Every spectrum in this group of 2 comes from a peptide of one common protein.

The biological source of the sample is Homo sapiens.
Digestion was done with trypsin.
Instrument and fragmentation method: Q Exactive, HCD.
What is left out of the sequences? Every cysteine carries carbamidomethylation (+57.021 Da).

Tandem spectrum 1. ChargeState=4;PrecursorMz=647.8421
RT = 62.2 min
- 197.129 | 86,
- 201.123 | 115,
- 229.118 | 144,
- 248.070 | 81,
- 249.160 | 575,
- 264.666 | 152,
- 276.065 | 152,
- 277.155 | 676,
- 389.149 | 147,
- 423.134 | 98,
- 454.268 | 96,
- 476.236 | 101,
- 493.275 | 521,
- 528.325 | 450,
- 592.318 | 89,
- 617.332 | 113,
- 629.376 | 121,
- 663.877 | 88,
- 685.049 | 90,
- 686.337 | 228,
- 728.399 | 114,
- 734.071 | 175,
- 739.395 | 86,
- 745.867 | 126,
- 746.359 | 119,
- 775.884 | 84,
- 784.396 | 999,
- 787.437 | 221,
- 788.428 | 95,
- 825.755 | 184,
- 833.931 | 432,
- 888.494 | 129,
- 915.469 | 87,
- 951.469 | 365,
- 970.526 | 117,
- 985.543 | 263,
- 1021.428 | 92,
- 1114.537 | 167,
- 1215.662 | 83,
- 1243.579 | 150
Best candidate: LN(deam)CFLEQDLKLDIPTGTTPQRK, 0.98
Fragment matches: 201.123 -> a2 | 229.118 -> b2 | 264.666 -> y4++ | 389.149 -> b3 | 423.134 -> internal N(deam)CF | 493.275 -> y9++ | 528.325 -> y4 | 629.376 -> y5 | 663.877 -> y12++ | 685.049 -> y18+++ | 734.071 -> y19+++ | 745.867 -> b12++ | 787.437 -> y7 | 825.755 -> y21+++ | 888.494 -> y8 | 970.526 -> y17++ | 985.543 -> y9 | 1021.428 -> b8

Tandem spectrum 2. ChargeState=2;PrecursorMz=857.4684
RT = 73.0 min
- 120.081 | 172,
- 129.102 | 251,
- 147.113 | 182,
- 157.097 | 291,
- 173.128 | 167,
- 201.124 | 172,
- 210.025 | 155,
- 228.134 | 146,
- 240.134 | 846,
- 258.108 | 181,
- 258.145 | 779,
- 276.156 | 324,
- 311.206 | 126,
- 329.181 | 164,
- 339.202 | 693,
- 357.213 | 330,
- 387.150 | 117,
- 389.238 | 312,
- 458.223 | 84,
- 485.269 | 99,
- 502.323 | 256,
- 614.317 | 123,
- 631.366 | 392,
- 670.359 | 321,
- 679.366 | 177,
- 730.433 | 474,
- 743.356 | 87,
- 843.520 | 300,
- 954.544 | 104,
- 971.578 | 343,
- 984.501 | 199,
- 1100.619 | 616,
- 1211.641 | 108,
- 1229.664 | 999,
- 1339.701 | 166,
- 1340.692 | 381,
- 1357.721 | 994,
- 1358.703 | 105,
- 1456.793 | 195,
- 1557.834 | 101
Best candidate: (carb)-LTVQEEQIVELIEK, 0.85; something else, 0.15
Fragment matches: 129.102 -> a1 | 147.113 -> y1 | 157.097 -> b1 | 173.128 -> internal TV-CO | 201.124 -> internal TV | 228.134 -> internal VQ | 240.134 -> b2-H2O | 258.108 -> internal QE | 258.145 -> b2 | 276.156 -> y2 | 329.181 -> internal TVQ | 339.202 -> b3-H2O | 357.213 -> b3 | 387.150 -> internal QEE | 389.238 -> y3 | 458.223 -> internal TVQE | 485.269 -> b4 | 502.323 -> y4 | 614.317 -> b5 | 631.366 -> y5 | 670.359 -> y11-H2O++ | 679.366 -> y11++ | 730.433 -> y6 | 743.356 -> b6 | 843.520 -> y7 | 954.544 -> y8-NH3 | 971.578 -> y8 | 984.501 -> b8 | 1100.619 -> y9 | 1211.641 -> y10-H2O | 1229.664 -> y10 | 1339.701 -> y11-H2O | 1340.692 -> y11-NH3 | 1357.721 -> y11 | 1456.793 -> y12 | 1557.834 -> y13

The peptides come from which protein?
Kinesin-like protein KIF11 (KIF11, P52732).

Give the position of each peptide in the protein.
LTVQEEQIVELIEK (412-425), LNCFLEQDLKLDIPTGTTPQRK (909-930).

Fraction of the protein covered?
36 out of 1056 residues (3%).